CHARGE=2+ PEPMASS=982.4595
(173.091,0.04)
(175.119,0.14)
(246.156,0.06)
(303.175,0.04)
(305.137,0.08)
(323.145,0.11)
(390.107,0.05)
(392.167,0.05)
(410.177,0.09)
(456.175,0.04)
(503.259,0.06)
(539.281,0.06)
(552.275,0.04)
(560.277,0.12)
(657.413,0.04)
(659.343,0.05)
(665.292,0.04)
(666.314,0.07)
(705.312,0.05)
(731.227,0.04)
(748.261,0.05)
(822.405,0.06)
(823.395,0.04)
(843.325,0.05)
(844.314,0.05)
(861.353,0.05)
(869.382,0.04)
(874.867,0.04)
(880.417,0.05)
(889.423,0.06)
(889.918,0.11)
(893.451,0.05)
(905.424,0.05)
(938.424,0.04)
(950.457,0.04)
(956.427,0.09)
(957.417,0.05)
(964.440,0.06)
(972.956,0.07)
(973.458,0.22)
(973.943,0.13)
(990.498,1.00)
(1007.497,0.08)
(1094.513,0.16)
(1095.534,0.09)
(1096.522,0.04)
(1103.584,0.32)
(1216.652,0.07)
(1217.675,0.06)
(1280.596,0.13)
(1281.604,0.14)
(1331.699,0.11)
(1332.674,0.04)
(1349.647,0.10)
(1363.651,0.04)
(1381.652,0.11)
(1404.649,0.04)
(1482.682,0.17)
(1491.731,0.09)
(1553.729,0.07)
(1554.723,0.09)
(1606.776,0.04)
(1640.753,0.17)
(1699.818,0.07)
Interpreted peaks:
y1	175.119
y4	552.275
y5	666.314
y7	893.451
y8	990.498
y9	1103.584
y10	1216.652
y11	1331.699
y12	1491.731
b2	173.091
b7	748.261
b8	861.353
b5-NH3	456.175
b7-NH3	731.227
b8-H2O	843.325
b8-NH3	844.314
b9-H2O	956.427
b9-NH3	957.417
b12-H2O	1280.596
b12-NH3	1281.604
precursor-H2O 2+	973.458
precursor-NH3 2+	973.943
internal NC(cam)D	390.107
Call: TAGENC(cam)DILPNLNFETR (99%)
Molecular formula: C82H130N24O30S | Calculated monoisotopic mass: 1962.9105 Da | Mass error: -3.1 ppm | Explained intensity: 52% | Cleavages seen: 10 of 16 | Residues the ladder does not order: T1-A2, G3-N5, N11-L12, F14-T16
Likely also present: NAHSATTWSGQYVGGAEAR (2+, m/z 981.95): y2 246.156, b3 323.145, b4 410.177, y5 503.259, y6 560.277, y7 659.343, y10 1007.497, y13 1381.652, y15 1553.729

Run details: Species: Nicotiana benthamiana. Sample details: material: leaf; treatment: biotin labelling; time: 30 min; extract: streptavidin enrichment of biotinylated proteins. Peptides were produced with trypsin as the protease. The instrument in this experiment was Q Exactive; ions were fragmented by HCD.